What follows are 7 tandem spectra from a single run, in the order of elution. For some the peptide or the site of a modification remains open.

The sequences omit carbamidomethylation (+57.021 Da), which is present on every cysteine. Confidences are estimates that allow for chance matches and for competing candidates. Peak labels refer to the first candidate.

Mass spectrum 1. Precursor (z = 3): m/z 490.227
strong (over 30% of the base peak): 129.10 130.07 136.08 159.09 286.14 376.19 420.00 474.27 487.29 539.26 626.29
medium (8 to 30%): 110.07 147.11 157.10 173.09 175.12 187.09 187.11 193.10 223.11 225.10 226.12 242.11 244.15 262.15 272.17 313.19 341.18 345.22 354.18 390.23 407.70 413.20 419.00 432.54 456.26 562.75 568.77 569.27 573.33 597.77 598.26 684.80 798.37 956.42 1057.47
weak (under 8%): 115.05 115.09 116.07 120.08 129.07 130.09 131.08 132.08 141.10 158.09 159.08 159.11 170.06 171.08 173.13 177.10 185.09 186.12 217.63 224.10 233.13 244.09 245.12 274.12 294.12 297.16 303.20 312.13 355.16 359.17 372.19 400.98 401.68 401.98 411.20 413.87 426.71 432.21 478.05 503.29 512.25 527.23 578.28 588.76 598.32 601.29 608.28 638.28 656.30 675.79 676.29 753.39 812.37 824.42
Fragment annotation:
- 175.12: y1
- 262.15: y2
- 376.19: y3
- 539.26: y4
- 626.29: y5
- 812.37: y6
- 956.42: y8
- 1057.47: y9
- 597.77: y10²⁺
- 684.80: y12²⁺
- 187.11: b2
- 411.20: b4
- 512.25: b5
- 569.27: b6
- 656.30: b7
- 158.09: y1-NH3
- 245.12: y2-NH3
- 359.17: y3-NH3
- 608.28: y5-H2O
- 588.76: y10-H2O²⁺
- 675.79: y12-H2O²⁺
- 638.28: b7-H2O
- 159.11: a2
- 294.12: internal SSH-H2O
- 312.13: internal SSH
- 110.07: imm(H)
- 136.08: imm(Y)
- 159.09: imm(W)
- 676.29: y12-H2O²⁺ 13C
Likeliest peptide: VSSHTGSWSYNSR as its M+1 isotope [99%]
Formula: C62H90N20O22 | Share of listed intensity explained: 35% | Precursor neutral mass: 1467.659 Da (M+1 peak) | Order taken from the database: none

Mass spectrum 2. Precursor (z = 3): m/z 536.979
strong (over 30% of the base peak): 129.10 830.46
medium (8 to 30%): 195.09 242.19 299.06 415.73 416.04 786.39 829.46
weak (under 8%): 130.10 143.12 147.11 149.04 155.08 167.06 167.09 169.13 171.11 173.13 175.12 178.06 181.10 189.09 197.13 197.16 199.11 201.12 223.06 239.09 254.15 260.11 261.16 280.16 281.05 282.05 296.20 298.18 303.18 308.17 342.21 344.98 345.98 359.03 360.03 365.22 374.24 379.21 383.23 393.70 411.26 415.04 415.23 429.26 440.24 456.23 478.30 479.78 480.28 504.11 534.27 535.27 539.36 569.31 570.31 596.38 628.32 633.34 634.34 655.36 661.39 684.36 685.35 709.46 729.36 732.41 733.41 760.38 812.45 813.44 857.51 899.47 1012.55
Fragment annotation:
- 175.12: y1
- 303.18: y2
- 440.24: y3
- 628.32: y5
- 729.36: y6
- 786.39: y7
- 393.70: y7²⁺
- 899.47: y8
- 1012.55: y9
- 655.36: y12²⁺
- 171.11: b2
- 596.38: b6
- 709.46: b7
- 480.28: b5-NH3
- 143.12: a2
Likeliest peptide: AVKPTVLIGTSTHQR as its M+1 isotope [90%]
Formula: C70H122N22O21 | Share of listed intensity explained: 9% | Precursor neutral mass: 1607.915 Da (M+1 peak) | Order taken from the database: A1-V2, P4-V6, S11-T12

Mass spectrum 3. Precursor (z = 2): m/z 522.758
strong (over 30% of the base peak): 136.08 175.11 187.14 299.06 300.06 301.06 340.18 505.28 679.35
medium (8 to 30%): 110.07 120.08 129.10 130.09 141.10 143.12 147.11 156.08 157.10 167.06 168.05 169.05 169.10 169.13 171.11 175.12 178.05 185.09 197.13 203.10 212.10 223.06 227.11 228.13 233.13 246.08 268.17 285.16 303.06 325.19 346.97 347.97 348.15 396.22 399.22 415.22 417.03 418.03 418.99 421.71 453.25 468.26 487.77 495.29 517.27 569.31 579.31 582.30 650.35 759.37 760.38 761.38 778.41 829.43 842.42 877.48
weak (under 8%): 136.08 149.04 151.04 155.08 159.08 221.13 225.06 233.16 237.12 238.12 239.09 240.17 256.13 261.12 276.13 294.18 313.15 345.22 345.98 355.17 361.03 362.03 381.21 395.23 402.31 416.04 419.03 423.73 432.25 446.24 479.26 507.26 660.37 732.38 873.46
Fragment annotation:
- 156.08: y1
- 227.11: y2
- 355.17: y3
- 468.26: y4
- 582.30: y5
- 679.35: y6
- 340.18: y6²⁺
- 842.42: y7
- 421.71: y7²⁺
- 203.10: b2
- 185.09: b2-H2O
- 348.15: b3-H2O
- 175.11: a2
- 325.19: internal PNL
- 453.25: internal PNLQ
- 110.07: imm(H)
- 136.08: imm(Y)
Likeliest peptide: TTYPNLQAH [99%]
Formula: C46H69N13O15 | Share of listed intensity explained: 26% | Precursor neutral mass: 1043.501 Da | Order taken from the database: none

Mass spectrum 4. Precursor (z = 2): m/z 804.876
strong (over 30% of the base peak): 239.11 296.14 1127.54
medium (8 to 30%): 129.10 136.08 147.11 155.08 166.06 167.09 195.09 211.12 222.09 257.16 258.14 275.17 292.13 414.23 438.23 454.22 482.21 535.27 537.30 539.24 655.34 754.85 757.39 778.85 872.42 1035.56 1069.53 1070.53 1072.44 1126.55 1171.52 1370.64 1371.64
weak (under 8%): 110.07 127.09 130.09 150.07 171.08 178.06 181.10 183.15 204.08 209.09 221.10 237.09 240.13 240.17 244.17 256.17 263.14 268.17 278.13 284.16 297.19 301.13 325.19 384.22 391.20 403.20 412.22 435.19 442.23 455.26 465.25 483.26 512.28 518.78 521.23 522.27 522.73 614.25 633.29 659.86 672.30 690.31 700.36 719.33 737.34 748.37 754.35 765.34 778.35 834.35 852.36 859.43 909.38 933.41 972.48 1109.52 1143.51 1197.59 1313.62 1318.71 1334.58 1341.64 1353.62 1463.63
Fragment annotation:
- 147.11: y1
- 275.17: y2
- 438.23: y3
- 537.30: y4
- 700.36: y5
- 757.39: y6
- 872.42: y7
- 1127.54: y10
- 1313.62: y11
- 1370.64: y12
- 754.35: y13²⁺
- 239.11: b2
- 296.14: b3
- 482.21: b4
- 539.24: b5
- 737.34: b7
- 852.36: b8
- 909.38: b9
- 1171.52: b11
- 1334.58: b12
- 129.10: y1-H2O
- 130.09: y1-NH3
- 257.16: y2-H2O
- 258.14: y2-NH3
- 1109.52: y10-H2O
- 1353.62: y12-NH3
- 221.10: b2-H2O
- 278.13: b3-H2O
- 521.23: b5-H2O
- 719.33: b7-H2O
- 834.35: b8-H2O
- 211.12: a2
- 454.22: a4
- 1143.51: a11
- 127.09: internal GP-CO
- 155.08: internal GP
- 167.09: internal HG-CO
- 195.09: internal HG
- 263.14: internal YV
- 292.13: internal YQ
- 301.13: internal GWG
- 391.20: internal VYQ
- 435.19: internal N[Deamidated]GYV
- 633.29: internal PTN[Deamidated]GYV
- 110.07: imm(H)
- 136.08: imm(Y)
- 754.85: y13²⁺ 13C
- 1371.64: y12 13C
Likeliest peptide: THGWGPTN[Deamidated]GYVYQK [99%]
Formula: C74H101N19O22 | Share of listed intensity explained: 69% | Precursor neutral mass: 1607.737 Da | Order taken from the database: P6-T7

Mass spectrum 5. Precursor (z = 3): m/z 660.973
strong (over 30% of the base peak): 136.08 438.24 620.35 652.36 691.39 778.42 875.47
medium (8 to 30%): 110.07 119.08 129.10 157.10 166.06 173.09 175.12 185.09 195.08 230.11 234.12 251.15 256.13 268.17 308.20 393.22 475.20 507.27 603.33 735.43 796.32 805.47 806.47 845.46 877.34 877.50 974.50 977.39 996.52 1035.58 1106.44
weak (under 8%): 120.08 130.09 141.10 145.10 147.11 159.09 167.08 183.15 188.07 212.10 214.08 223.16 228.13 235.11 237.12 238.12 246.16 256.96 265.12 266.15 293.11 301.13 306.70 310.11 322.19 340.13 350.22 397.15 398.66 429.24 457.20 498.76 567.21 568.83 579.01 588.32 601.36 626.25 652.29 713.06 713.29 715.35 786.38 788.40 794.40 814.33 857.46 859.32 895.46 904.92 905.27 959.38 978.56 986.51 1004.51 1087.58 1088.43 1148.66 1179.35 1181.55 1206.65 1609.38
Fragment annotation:
- 175.12: y1
- 246.16: y2
- 393.22: y3
- 507.27: y4
- 620.35: y5
- 691.39: y6
- 778.42: y7
- 875.47: y8
- 438.24: y8²⁺
- 1004.51: y9
- 230.11: b2
- 626.25: b6
- 713.29: b7
- 814.33: b8
- 977.39: b9
- 1106.44: b10
- 603.33: y5-NH3
- 857.46: y8-H2O
- 429.24: y8-H2O²⁺
- 986.51: y9-H2O
- 212.10: b2-H2O
- 796.32: b8-H2O
- 398.66: b8-H2O²⁺
- 959.38: b9-H2O
- 1088.43: b10-H2O
- 157.10: internal PS-CO
- 167.08: internal PS-H2O
- 185.09: internal PS
- 228.13: internal LN
- 237.12: internal TY-CO
- 238.12: internal PSA-H2O
- 256.13: internal PSA
- 265.12: internal TY
- 293.11: internal YE
- 310.11: internal N[Deamidated]GH
- 397.15: internal N[Deamidated]GHS
- 110.07: imm(H)
- 120.08: imm(F)
- 136.08: imm(Y)
Likeliest peptide: TQN[Deamidated]GHSSTYEPSALNFAR [90%]
Formula: C84H125N25O31 | Share of listed intensity explained: 56% | Precursor neutral mass: 1979.897 Da | Order taken from the database: T1-Q2, N3-S6

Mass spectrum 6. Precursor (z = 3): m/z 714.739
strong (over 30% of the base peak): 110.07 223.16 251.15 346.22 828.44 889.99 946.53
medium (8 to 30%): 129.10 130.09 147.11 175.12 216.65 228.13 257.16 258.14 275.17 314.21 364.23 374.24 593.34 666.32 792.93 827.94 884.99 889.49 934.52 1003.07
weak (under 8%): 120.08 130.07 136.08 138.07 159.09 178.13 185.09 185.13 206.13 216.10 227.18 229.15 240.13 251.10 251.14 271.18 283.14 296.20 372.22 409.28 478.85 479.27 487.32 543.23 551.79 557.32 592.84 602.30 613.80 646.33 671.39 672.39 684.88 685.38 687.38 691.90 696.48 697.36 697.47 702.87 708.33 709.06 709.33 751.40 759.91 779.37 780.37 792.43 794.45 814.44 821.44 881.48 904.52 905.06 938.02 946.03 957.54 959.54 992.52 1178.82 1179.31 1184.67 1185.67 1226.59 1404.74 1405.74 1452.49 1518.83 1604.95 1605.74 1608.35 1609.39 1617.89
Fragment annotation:
- 147.11: y1
- 275.17: y2
- 374.24: y3
- 487.32: y4
- 957.54: y9
- 479.27: y9²⁺
- 889.49: y16²⁺
- 946.03: y17²⁺
- 251.15: b2
- 364.23: b3
- 557.32: b9²⁺
- 1184.67: b10
- 592.84: b10²⁺
- 684.88: b12²⁺
- 792.43: b14²⁺
- 827.94: b15²⁺
- 129.10: y1-H2O
- 130.09: y1-NH3
- 257.16: y2-H2O
- 258.14: y2-NH3
- 346.22: b3-H2O
- 223.16: a2
- 185.09: internal PS
- 185.13: internal AI
- 216.10: internal SQ
- 227.18: internal LL
- 228.13: internal VQ
- 110.07: imm(H)
- 159.09: imm(W)
- 593.34: b10²⁺ 13C
- 685.38: b12²⁺ 13C
- 792.93: b14²⁺ 13C
- 828.44: b15²⁺ 13C
- 889.99: y16²⁺ 13C
- 946.53: y17²⁺ 13C
- 1185.67: b10 13C
Likeliest peptide: HLLPNRPVWAPSSQAIVQK as its M+1 isotope [99%]
Formula: C98H157N29O25 | Share of listed intensity explained: 65% | Precursor neutral mass: 2141.195 Da (M+1 peak) | Order taken from the database: H1-L2, P4-W9, P11-S12, S13-Q14

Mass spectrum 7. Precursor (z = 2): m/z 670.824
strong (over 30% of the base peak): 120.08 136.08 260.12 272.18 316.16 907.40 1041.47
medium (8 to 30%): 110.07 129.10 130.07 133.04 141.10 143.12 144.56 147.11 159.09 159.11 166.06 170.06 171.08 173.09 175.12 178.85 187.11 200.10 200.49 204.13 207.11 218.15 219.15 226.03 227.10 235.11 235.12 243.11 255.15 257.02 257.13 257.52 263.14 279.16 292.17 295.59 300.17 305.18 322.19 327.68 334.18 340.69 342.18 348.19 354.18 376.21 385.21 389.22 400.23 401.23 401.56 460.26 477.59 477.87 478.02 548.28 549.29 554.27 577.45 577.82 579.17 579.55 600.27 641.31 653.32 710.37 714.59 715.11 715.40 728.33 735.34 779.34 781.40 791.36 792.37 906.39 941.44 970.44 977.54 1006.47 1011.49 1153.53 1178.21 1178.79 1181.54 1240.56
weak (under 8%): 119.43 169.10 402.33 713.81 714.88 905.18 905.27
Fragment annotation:
- 175.12: y1
- 322.19: y2
- 548.28: y4
- 906.39: y7
- 187.11: b2
- 334.18: b3
- 791.36: b7
- 169.10: b2-H2O
- 316.16: b3-H2O
- 159.11: a2
- 120.08: imm(F)
- 549.29: y4 13C
- 792.37: b7 13C
- 907.40: y7 13C
Likeliest peptide: VSFVDNEPEFR as its M+2 isotope [80%]
Precursor neutral mass: 1339.633 Da (M+2 peak)

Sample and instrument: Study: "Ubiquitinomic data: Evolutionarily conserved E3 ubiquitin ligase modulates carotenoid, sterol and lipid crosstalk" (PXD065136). Sample source (organism): Phaffia rhodozyma. Recorded for this sample: strain: CBS 6938; genotype: wild type; material: cells; time: 12 h culture; extract: K-ε-GG ubiquitin remnant peptide enrichment. Protein cleavage by trypsin. Run on Q Exactive HF-X, fragmented with HCD.